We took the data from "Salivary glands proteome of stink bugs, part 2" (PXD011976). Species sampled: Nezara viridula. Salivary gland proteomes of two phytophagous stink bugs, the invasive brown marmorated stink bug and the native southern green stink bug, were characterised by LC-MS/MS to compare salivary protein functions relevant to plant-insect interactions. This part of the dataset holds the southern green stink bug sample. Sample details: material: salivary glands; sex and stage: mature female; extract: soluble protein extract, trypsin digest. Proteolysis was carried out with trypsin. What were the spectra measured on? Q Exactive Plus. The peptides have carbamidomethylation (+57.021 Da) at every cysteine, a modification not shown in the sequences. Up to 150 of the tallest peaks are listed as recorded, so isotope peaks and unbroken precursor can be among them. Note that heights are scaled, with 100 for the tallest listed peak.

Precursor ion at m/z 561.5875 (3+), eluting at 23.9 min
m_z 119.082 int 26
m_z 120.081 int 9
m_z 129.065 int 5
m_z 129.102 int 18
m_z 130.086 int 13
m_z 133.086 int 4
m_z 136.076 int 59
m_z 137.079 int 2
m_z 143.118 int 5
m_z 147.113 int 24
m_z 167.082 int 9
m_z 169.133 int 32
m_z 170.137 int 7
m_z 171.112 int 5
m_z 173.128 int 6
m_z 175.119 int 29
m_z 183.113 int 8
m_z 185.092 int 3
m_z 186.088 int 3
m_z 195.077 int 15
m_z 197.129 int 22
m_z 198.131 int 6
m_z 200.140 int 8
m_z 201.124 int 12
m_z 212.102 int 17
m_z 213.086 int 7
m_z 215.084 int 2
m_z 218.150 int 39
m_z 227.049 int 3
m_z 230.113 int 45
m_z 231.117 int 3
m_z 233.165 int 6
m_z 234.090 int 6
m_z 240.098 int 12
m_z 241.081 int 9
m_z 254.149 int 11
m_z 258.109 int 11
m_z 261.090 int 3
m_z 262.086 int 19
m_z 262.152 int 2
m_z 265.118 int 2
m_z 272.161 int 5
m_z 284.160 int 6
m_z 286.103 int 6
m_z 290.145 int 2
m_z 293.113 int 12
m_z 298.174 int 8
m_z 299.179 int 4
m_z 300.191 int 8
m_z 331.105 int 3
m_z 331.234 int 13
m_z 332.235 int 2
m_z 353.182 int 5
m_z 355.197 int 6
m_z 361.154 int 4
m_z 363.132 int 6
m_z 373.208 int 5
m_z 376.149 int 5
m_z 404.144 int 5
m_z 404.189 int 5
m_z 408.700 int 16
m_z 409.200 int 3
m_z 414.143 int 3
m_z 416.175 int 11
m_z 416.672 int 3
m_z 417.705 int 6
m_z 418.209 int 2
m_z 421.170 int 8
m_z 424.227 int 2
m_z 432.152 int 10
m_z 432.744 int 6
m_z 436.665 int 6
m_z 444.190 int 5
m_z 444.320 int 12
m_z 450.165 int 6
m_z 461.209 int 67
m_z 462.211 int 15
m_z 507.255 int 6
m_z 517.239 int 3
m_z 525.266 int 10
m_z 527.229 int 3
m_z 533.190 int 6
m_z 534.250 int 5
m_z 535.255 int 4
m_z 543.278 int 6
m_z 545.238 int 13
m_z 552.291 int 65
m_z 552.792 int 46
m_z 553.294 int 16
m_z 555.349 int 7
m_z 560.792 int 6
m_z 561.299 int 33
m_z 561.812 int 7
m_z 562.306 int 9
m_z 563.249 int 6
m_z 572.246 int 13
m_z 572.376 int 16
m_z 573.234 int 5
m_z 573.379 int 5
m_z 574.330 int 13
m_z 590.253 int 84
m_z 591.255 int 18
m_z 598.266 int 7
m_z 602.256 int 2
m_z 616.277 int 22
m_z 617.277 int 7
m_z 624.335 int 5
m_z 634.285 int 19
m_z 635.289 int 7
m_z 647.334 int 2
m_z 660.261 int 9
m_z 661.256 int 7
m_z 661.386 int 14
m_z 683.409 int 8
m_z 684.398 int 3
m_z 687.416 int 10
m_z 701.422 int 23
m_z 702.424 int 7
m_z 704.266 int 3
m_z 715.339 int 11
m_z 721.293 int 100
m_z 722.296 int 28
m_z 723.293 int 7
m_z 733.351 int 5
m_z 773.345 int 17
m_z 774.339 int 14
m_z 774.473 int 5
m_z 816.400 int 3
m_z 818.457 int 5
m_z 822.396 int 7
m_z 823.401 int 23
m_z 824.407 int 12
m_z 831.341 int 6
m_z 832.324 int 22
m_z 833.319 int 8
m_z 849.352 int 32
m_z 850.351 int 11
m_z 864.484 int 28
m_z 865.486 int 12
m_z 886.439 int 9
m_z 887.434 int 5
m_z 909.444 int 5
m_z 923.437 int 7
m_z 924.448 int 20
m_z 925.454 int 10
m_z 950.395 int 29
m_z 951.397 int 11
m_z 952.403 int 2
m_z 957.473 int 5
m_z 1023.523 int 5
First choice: TCTSIAVTQMEGNDR (almost certain)
Chemical formula: C65H111N21O27S2
Precursor error: +0.4 ppm
Matched intensity: 36%
Backbone bonds with an ion: 13 of 14
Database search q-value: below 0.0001
Protein match: 60S ribosomal protein L7a (NEZAVI_LOCUS724, A0A9P0H139)
Neutral mass: 1681.741 Da
Residues whose order the peaks leave open: T1-C2
What each peak is:
175.119	y1
234.090	a2
254.149	SIA-H2O internal
262.086	b2
272.161	SIA internal
290.145	y2
361.154	y6^2
363.132	b3
373.208	TSIA internal
404.189	y3
416.175	y7-H2O^2
416.672	y7-H2O^2 M+1
432.152	b4-H2O
450.165	b4
461.209	y4
462.211	y4 M+1
535.255	a5
545.238	b5-H2O
563.249	b5
572.246	y5-H2O
590.253	y5
591.255	y5 M+1
616.277	b6-H2O
617.277	b6-H2O M+1
634.285	b6
635.289	b6 M+1
704.266	y6-NH3
715.339	b7-H2O
721.293	y6
722.296	y6 M+1
733.351	b7
816.400	b8-H2O
831.341	y7-H2O
832.324	y7-NH3
833.319	y7-NH3 M+1
849.352	y7
850.351	y7 M+1
950.395	y8
951.397	y8 M+1
952.403	y8 M+2